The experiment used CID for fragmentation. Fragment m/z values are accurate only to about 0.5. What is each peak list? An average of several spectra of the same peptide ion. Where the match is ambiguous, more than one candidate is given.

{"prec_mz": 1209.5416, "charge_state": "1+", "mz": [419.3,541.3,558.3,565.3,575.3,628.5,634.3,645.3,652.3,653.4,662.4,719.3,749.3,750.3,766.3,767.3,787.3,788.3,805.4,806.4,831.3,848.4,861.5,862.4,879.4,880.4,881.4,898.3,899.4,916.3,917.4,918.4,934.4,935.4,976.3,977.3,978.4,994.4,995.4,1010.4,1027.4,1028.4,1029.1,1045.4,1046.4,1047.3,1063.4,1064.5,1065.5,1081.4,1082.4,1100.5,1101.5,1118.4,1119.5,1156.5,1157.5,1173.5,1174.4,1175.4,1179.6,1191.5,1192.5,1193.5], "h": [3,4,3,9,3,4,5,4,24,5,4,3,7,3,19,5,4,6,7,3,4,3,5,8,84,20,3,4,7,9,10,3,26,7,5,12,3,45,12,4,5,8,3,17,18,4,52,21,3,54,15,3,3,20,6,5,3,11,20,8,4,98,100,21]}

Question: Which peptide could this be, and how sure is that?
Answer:
- SKDLNSC[Carbamidomethyl]EEK | 99%

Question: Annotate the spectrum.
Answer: 565.3 = y4; 652.3 = y5; 653.4 = y5 13C; 766.3 = y6; 767.3 = y6 13C; 787.3 = b7-H2O; 862.4 = y7-NH3; 879.4 = y7; 880.4 = y7 13C; 916.3 = b8-H2O; 934.4 = b8; 935.4 = b8 13C; 994.4 = y8; 995.4 = y8 13C; 1045.4 = b9-H2O; 1063.4 = b9; 1064.5 = b9 13C; 1191.5 = precursor-H2O; 1192.5 = precursor-NH3

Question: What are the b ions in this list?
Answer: b8 and b9.

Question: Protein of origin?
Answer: Vitellogenin-1 (VTG1, P87498), residues 182 to 191.

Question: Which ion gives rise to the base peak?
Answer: The peak at m/z 1192.5 is precursor-NH3: the whole peptide after loss of ammonia.